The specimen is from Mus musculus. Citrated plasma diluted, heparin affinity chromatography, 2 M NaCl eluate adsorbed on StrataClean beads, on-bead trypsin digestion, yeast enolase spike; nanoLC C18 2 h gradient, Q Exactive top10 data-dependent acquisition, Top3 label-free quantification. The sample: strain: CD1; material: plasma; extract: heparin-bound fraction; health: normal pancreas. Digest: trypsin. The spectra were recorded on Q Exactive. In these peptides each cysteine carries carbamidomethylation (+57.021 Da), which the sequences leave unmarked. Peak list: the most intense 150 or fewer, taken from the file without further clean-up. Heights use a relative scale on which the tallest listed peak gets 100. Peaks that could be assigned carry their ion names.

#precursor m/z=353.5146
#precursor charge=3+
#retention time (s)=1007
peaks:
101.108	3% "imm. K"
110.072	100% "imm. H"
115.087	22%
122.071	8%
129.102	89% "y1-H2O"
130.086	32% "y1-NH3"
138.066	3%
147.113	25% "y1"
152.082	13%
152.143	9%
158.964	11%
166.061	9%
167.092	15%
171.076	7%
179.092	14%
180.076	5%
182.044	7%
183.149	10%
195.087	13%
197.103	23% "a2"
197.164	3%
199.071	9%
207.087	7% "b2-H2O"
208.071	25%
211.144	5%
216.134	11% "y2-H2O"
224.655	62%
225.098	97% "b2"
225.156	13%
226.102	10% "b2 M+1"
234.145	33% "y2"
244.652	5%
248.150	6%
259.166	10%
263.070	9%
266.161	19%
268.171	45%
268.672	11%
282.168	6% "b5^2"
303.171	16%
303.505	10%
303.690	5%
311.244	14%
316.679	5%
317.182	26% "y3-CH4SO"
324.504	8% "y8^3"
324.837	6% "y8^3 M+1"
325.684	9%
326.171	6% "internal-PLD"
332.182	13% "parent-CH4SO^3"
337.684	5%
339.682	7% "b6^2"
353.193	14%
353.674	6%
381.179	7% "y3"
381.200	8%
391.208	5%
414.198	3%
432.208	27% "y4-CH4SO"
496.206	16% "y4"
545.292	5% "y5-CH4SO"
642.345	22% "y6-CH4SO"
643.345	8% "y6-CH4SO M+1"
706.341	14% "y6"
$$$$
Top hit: SHKPLDM[Oxidation]SK (prob. 99%)
PTMs: oxidation on M7
Elemental formula: C44H75N13O15S
Precursor mass error: -0.6 ppm
Explained intensity: 56%
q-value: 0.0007
Precursor neutral mass: 1057.522 Da